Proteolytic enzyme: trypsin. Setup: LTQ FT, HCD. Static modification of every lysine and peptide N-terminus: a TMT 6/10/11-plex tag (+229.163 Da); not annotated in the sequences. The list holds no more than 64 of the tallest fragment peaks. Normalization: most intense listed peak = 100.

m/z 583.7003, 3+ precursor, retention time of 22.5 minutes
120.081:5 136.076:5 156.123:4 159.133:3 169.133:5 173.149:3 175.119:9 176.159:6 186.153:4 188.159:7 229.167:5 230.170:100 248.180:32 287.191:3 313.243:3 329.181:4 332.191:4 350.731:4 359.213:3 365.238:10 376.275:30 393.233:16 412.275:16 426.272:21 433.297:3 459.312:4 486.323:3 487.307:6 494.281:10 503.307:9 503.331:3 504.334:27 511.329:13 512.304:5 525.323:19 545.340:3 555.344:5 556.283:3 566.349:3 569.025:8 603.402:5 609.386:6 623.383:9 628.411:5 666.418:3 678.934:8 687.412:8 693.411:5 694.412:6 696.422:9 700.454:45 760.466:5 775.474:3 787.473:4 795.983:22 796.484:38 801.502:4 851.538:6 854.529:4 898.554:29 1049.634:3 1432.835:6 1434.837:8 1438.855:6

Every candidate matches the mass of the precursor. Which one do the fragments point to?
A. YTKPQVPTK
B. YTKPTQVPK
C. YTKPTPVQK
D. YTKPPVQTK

Option: C; peptide: YTKPTPVQK.

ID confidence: confident, 99%
Peaks accounted for: whole tag = 230.170 | y4 = 700.454 | y1 = 376.275 | y6 = 898.554 | y2 = 504.334 | b3^2 = 426.272 | b5^2 = 525.323 | b1 = 393.233 | a1 = 365.238 | b2 = 494.281 | b7^2 = 623.383 | y8^2 = 678.934 | b8^2 = 687.412 | y2-NH3 = 487.307 | b3 = 851.538 | y3 = 603.402 | y7^2 = 628.411 | Imm-Y = 136.076 | y4^2 = 350.731 | y5 = 801.502 | internal TK = 459.312 | y2-H2O = 486.323 | b5 = 1049.634